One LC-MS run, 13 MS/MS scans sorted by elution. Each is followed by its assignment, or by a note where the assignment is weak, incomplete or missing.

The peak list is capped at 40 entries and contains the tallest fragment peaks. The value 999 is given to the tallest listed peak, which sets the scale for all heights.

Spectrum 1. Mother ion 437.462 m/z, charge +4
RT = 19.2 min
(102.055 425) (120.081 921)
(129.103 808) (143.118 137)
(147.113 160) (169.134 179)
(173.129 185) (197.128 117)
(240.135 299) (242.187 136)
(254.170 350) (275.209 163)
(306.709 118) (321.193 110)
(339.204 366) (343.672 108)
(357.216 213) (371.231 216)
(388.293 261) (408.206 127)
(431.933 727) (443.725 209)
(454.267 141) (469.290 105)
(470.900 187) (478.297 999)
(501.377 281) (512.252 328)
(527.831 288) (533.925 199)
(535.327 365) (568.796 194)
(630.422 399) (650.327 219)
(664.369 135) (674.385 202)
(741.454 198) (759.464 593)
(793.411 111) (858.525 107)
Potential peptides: {"FGDQYLHAPED[Methyl]ERR": "15%", "FGDQYLHAPE[Methyl]DERR": "5%", "FGDQYLHAPEDE[Methyl]RR": "5%", "FGDQYLHAPEDER[Methyl]R": "5%"}
The site of the modification is ambiguous.
Assignments for the leading candidate:
408.206 → y(6)(2+)
443.725 → y(7)(2+)
512.252 → y(8)(2+)
568.796 → y(9)(2+)
650.327 → y(10)(2+)
533.925 → y(13)(3+)
102.055 → E immonium
120.081 → F immonium

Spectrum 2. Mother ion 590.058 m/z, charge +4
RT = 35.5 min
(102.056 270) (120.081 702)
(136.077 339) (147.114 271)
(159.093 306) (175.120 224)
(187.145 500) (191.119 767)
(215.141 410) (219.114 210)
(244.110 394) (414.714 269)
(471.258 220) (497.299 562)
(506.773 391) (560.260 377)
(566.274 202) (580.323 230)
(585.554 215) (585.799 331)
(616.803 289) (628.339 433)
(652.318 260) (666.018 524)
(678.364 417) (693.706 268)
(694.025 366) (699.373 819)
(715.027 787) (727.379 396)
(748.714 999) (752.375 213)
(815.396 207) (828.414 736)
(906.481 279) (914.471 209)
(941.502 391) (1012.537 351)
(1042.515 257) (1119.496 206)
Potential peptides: no peptide assigned

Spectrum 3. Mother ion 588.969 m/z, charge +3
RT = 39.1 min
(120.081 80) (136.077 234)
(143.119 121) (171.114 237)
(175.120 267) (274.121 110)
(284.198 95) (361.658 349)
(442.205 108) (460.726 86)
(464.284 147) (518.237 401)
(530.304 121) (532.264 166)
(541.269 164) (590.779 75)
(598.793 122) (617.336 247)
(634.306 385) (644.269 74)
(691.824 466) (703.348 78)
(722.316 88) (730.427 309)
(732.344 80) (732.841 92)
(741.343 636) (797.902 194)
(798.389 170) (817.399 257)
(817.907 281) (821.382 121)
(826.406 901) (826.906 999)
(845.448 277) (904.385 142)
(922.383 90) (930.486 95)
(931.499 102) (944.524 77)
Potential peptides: {"LGLVDADVVDLSNLQR with a calcium ion in place of two protons (+37.947 Da); the site is not settled": "90%"}
Assignments:
175.120 → y(1)
530.304 → y(4)
617.336 → y(5)
730.427 → y(6)
845.448 → y(7)
944.524 → y(8)
598.793 → y(10)(2+)
634.306 → y(11)(2+)
691.824 → y(12)(2+)
741.343 → y(13)(2+)
797.902 → y(14)(2+)
532.264 → y(14)(3+)
826.406 → y(15)(2+)
171.114 → b(2)
284.198 → b(3)
722.316 → b(7)
821.382 → b(8)
732.344 → y(13)-18(2+)
732.841 → y(13)-17(2+)
817.399 → y(15)-18(2+)
817.907 → y(15)-17(2+)
143.119 → a(2)
826.906 → y(15)(2+)+i

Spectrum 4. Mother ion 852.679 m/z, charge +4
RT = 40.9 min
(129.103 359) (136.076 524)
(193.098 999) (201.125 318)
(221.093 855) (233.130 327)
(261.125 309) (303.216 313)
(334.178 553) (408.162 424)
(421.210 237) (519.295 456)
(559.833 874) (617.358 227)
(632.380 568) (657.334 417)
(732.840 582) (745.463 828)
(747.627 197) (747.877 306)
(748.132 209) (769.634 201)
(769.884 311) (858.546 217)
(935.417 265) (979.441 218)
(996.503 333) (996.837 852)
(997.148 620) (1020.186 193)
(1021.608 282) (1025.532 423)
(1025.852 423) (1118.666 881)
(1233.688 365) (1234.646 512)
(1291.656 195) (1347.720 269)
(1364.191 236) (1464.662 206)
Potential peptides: unknown

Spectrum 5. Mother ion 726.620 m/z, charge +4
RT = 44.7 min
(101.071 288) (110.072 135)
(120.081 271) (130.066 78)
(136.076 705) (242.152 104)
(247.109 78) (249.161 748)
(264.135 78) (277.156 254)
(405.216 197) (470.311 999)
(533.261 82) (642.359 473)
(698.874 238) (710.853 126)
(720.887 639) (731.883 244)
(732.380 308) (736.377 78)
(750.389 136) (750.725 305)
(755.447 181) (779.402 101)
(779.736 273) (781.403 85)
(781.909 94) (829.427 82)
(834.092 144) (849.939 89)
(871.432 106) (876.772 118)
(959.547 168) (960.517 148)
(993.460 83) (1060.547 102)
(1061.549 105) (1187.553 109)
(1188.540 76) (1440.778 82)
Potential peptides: none found

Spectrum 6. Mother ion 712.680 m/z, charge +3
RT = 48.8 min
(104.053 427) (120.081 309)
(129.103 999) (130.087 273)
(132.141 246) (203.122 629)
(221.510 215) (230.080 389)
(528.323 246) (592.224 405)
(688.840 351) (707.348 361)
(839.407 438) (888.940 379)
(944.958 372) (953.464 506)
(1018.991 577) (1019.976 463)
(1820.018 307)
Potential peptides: {"VMEVWDQAGEIVENLPIR with a calcium ion in place of two protons (+37.947 Da); the site is not settled": "25%"}
Assignments:
839.407 → y(14)(2+)
888.940 → y(15)(2+)
953.464 → y(16)(2+)
1018.991 → y(17)(2+)
944.958 → y(16)-17(2+)
203.122 → a(2)
104.053 → M immonium

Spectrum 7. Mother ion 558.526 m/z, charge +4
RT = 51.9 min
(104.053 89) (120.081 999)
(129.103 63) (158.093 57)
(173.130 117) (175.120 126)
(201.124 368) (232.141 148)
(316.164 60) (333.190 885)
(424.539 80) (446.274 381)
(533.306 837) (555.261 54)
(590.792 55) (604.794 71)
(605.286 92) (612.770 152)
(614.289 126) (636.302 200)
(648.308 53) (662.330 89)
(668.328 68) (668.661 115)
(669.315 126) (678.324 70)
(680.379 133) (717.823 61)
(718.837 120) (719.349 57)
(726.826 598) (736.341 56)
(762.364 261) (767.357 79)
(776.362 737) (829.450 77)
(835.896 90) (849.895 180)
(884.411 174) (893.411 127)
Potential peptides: none found

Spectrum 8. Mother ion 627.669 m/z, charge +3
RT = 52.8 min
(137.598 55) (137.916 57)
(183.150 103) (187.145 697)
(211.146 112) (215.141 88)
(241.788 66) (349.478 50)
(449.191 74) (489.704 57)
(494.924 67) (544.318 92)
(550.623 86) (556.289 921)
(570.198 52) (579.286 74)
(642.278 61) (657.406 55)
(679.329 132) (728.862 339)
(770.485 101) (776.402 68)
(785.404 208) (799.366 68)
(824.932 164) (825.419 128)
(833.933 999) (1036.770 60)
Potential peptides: {"TLPLVAEYADILQIGAR and a calcium ion in place of two protons (+37.947 Da), position not fixed by the fragments": "90%"}
Assignments:
544.318 → y(5)
657.406 → y(6)
770.485 → y(7)
579.286 → y(10)(2+)
679.329 → y(12)(2+)
728.862 → y(13)(2+)
785.404 → y(14)(2+)
833.933 → y(15)(2+)
556.289 → y(15)(3+)
215.141 → b(2)
776.402 → y(14)-18(2+)
824.932 → y(15)-18(2+)
825.419 → y(15)-17(2+)
187.145 → a(2)
183.150 → LP-28 internal
211.146 → LP internal

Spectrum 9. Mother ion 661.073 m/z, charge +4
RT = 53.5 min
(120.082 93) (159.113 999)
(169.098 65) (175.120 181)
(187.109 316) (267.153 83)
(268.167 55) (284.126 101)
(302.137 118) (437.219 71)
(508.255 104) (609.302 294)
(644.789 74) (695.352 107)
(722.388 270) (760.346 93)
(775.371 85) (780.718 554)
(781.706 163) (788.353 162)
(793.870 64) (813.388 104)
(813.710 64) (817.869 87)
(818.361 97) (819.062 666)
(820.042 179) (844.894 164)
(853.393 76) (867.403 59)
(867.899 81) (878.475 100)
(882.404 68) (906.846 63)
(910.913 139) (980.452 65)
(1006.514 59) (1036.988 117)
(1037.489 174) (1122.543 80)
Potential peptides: {"SVDPAVLEMIDVAQEQGVITAFDR and a potassium ion in place of a proton (+37.956 Da), position not fixed by the fragments": "90%"}
Assignments:
175.120 → y(1)
437.219 → y(3)
508.255 → y(4)
609.302 → y(5)
722.388 → y(6)
878.475 → y(8)
793.870 → y(14)(2+)
980.452 → y(17)(2+)
1036.988 → y(18)(2+)
187.109 → b(2)
302.137 → b(3)
169.098 → b(2)-18
284.126 → b(3)-18
159.113 → a(2)
268.167 → PAV internal
120.082 → F immonium
1037.489 → y(18)(2+)+i

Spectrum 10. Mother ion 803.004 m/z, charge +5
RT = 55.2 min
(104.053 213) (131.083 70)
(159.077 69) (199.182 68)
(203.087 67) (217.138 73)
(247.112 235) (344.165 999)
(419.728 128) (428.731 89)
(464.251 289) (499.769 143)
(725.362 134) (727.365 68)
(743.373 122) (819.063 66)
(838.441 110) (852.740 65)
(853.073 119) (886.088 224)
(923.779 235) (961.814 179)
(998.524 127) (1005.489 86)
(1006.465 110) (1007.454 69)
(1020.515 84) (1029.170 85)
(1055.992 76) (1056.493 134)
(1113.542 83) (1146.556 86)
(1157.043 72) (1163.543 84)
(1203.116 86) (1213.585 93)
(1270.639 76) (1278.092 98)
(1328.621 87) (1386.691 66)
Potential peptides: {"SALQNAASIAAMILTTETLVAEKPEKEKDTGMGGGMPPM plus a sodium ion in place of a proton (+21.982 Da), site not determined": "40%"}
Assignments:
247.112 → y(2)
344.165 → y(3)
1006.465 → y(19)(2+)
1055.992 → y(20)(2+)
1278.092 → y(24)(2+)
1328.621 → y(25)(2+)
886.088 → y(25)(3+)
923.779 → y(26)(3+)
159.077 → b(2)
743.373 → b(8)
998.524 → b(11)
725.362 → b(8)-18
838.441 → b(9)-18
131.083 → a(2)
203.087 → AM internal
727.365 → PEKEKD internal
104.053 → M immonium
1056.493 → y(20)(2+)+i

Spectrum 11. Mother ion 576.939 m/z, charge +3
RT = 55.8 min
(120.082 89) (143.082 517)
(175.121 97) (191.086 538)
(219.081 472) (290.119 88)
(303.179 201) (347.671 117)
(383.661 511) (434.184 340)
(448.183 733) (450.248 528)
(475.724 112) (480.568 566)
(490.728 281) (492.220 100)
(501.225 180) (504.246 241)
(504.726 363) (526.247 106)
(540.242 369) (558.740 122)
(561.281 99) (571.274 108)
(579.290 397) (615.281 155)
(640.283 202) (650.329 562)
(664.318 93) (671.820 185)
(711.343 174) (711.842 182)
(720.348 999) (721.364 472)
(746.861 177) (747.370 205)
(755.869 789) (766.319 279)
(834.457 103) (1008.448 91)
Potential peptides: {"SMAPIIDELAAEFAGR with a calcium ion in place of two protons (+37.947 Da) (unlocalised)": "90%"}
Assignments:
175.121 → y(1)
303.179 → y(3)
450.248 → y(4)
579.290 → y(5)
650.329 → y(6)
721.364 → y(7)
834.457 → y(8)
558.740 → y(10)(2+)
615.281 → y(11)(2+)
671.820 → y(12)(2+)
720.348 → y(13)(2+)
480.568 → y(13)(3+)
755.869 → y(14)(2+)
504.246 → y(14)(3+)
219.081 → b(2)
290.119 → b(3)
766.319 → b(7)
1008.448 → b(9)
561.281 → y(5)-18
711.343 → y(13)-18(2+)
711.842 → y(13)-17(2+)
746.861 → y(14)-18(2+)
747.370 → y(14)-17(2+)
191.086 → a(2)
571.274 → prec-17(3+)
143.082 → AA internal
120.082 → F immonium

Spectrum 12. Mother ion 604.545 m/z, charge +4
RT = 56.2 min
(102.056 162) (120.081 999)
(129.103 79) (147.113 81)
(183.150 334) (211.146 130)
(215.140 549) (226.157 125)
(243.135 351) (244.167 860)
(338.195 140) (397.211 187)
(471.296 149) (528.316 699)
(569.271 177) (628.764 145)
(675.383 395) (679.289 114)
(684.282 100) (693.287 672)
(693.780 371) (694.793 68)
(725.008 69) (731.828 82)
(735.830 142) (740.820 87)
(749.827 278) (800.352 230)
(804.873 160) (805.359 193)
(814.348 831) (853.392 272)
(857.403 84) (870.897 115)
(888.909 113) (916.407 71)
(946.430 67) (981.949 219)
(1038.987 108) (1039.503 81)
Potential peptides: {"LEPLADAPFEFTEEIFGGAVPK, carrying a potassium ion in place of a proton (+37.956 Da) at an undetermined site": "90%"}
Assignments:
147.113 → y(1)
244.167 → y(2)
471.296 → y(5)
528.316 → y(6)
675.383 → y(7)
338.195 → y(7)(2+)
804.873 → y(14)(2+)
853.392 → y(15)(2+)
888.909 → y(16)(2+)
946.430 → y(17)(2+)
981.949 → y(18)(2+)
243.135 → b(2)
129.103 → y(1)-18
226.157 → y(2)-18
215.140 → a(2)
183.150 → PL-28 internal
211.146 → PL internal
397.211 → PLAD internal
102.056 → E immonium
120.081 → F immonium

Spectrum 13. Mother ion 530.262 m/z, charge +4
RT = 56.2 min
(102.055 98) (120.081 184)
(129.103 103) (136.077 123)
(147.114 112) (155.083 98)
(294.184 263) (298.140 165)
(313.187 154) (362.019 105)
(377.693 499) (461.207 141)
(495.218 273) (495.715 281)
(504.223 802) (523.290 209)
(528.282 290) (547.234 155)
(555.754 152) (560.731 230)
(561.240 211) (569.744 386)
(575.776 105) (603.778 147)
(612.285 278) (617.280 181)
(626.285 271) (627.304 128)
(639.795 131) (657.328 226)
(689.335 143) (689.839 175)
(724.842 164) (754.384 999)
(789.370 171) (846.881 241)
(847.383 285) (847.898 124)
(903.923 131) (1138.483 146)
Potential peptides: {"QALLDEAVEMLIPEAYFK + a calcium ion in place of two protons (+37.947 Da) (site open)": "90%"}
Assignments:
147.114 → y(1)
294.184 → y(2)
528.282 → y(4)
657.328 → y(5)
754.384 → y(6)
377.693 → y(6)(2+)
639.795 → y(10)(2+)
689.335 → y(11)(2+)
724.842 → y(12)(2+)
789.370 → y(13)(2+)
846.881 → y(14)(2+)
313.187 → b(3)
1138.483 → b(10)
129.103 → y(1)-18
523.290 → b(5)-18
298.140 → PEA internal
461.207 → PEAY internal
102.055 → E immonium
120.081 → F immonium
136.077 → Y immonium
689.839 → y(11)(2+)+i
847.383 → y(14)(2+)+i

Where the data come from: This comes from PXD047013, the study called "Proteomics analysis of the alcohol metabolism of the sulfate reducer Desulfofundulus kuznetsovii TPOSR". Sample source (organism): Desulfofundulus sp. TPOSR. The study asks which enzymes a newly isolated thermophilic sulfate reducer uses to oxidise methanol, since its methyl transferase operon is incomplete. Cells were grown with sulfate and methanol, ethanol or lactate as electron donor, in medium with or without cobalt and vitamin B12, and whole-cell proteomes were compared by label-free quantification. Sample details: strain: TPOSR (DSM 110707); genome: GCF_011393055.1; material: cells; treatment: lactate (20 mM) as electron donor; time: mid-exponential phase. For digestion, trypsin was used. MS/MS on Orbitrap Exploris 480, fragmentation by HCD.